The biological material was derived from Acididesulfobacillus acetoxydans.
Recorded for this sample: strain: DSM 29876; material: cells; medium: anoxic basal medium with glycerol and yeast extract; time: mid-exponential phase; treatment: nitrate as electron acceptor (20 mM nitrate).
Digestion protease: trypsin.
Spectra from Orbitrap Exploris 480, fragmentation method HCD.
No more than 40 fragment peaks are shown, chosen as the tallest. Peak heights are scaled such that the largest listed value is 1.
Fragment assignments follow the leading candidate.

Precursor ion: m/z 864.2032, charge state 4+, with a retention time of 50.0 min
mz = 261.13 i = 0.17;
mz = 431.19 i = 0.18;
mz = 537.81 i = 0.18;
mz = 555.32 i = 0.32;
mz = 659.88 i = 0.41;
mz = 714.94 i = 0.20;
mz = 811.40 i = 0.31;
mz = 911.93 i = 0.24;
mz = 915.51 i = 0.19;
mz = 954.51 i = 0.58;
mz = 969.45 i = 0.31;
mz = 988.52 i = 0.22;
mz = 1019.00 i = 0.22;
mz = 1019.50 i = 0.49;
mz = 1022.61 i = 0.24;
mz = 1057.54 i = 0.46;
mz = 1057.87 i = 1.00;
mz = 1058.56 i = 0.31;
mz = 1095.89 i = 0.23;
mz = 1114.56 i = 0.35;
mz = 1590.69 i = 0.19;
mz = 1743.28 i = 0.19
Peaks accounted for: b6 (555.32), b13++ (659.88), y22+++ (811.40), y16++ (911.93), y17++ (969.45), y18++ (1019.00), y18++ 13C (1019.50), b10 (1022.61), y29+++ (1057.54), y29+++ 13C (1057.87)
Match: LGIGDVTRPLPQAVVDAMQEAVAEMGRPETFR
Probability: 0.60
Other contenders: anything else [0.40]
Neutral mass: 3452.784 Da